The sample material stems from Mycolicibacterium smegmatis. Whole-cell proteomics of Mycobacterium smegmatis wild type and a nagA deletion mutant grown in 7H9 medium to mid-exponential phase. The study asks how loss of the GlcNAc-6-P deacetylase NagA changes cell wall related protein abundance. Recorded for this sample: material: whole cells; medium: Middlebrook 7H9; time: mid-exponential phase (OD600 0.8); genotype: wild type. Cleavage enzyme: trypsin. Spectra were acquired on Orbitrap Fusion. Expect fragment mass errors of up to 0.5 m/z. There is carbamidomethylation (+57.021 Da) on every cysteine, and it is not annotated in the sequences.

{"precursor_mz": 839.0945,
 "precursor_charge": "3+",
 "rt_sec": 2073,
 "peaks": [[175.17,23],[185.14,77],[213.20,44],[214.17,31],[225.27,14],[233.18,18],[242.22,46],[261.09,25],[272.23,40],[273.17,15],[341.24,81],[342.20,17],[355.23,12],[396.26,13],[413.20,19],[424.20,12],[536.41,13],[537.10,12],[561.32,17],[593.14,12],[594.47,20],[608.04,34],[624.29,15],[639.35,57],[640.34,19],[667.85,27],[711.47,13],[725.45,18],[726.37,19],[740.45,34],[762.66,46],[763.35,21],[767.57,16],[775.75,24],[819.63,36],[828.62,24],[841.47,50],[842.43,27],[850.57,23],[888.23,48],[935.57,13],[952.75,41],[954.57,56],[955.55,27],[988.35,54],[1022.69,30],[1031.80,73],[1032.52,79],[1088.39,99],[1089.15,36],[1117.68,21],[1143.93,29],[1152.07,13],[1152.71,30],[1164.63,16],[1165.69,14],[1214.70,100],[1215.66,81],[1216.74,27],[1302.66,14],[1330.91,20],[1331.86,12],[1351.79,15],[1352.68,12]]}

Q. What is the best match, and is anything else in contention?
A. VLQLSAEHSAGAHPYLTTPEHTR
Assignment confidence: 0.99

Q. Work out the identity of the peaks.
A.
- 175.17: y1+
- 185.14: a2+
- 213.20: b2+
- 341.24: b3+
- 396.26: y3-NH3+
- 413.20: y3+
- 594.47: b6-H2O+
- 608.04: y10++
- 639.35: y5+
- 640.34: y5+ isotope
- 740.45: y6+
- 819.63: y15++
- 841.47: y7+
- 842.43: y7+ isotope
- 850.57: a8+
- 888.23: y16++
- 952.75: y17++
- 954.57: y8+
- 955.55: y8+ isotope
- 988.35: y18++
- 1031.80: y19++
- 1088.39: y20++
- 1117.68: y9+
- 1152.07: y21++
- 1164.63: b12+
- 1165.69: b12+ isotope
- 1214.70: y10+
- 1215.66: y10+ isotope
- 1351.79: y11+
- 1352.68: y11+ isotope